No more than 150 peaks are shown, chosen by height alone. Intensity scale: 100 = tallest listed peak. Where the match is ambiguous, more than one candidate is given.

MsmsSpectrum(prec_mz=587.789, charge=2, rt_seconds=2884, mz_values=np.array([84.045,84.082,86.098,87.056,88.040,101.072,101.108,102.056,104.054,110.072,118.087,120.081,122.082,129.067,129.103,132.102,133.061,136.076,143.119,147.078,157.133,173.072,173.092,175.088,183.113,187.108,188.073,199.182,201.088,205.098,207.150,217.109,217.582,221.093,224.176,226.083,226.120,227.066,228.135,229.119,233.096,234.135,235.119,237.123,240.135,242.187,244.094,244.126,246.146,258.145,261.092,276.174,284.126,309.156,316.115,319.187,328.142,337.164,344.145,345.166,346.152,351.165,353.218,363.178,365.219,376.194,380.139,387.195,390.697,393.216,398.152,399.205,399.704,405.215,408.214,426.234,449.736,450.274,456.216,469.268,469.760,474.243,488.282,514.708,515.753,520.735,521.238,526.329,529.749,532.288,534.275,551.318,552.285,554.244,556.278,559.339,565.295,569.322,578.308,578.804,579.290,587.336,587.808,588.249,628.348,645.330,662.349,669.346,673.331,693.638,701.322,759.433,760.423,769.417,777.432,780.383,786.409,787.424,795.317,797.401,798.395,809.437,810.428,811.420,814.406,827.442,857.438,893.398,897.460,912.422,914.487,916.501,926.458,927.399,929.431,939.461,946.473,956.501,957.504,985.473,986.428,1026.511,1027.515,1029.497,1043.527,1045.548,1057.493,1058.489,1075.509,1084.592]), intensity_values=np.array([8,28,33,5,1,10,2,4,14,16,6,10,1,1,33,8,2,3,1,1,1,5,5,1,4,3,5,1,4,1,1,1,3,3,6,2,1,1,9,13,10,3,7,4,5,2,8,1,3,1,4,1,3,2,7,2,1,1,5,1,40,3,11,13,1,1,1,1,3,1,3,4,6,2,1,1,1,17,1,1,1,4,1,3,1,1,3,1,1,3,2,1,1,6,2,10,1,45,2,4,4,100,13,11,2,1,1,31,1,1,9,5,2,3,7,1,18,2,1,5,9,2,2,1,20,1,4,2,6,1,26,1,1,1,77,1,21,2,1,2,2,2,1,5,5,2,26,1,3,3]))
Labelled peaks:
- immonium E-H2O, 84.045
- immonium L/I, 86.098
- immonium D, 88.040
- immonium Q, 101.072
- immonium E, 102.056
- immonium M, 104.054
- immonium H, 110.072
- y1, 118.087
- immonium F, 120.081
- y2-H2O, 228.135
- y2-NH3, 229.119
- a2, 233.096
- y2, 246.146
- b2, 261.092
- y3-NH3, 344.145
- b5++, 351.165
- b3-H2O, 380.139
- b3, 398.152
- b7-H2O++, 456.216
- b8-NH3++, 520.735
- int(RFID), 532.288
- a5, 673.331
- b5, 701.322
- y6, 777.432
- a6, 786.409
- b6, 814.406
- y7-NH3, 897.460
- y7, 914.487
- b7, 929.431
- y8-NH3, 1026.511
- y8-NH3 iso1, 1027.515
- a8, 1029.497
- y8, 1043.527
- b8, 1057.493
- b8 iso1, 1058.489
Rank 1: MEHRFIDQV
Confidence: 0.99
Could also be: none
Molecular formula: C51H79N15O15S
Calculated monoisotopic mass: 1173.5601 Da
Intensity explained: 37%
Bond coverage: 7 of 8
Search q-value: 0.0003
Precursor neutral mass: 1173.563 Da

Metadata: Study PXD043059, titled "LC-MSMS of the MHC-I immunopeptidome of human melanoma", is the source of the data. Source species: Homo sapiens. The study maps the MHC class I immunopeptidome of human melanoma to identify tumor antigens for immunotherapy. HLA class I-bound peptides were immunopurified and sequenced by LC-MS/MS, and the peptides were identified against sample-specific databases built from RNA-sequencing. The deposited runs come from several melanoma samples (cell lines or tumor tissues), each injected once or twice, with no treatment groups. The peptides went into the measurement without being digested by a protease. Spectrometer: orbitrap.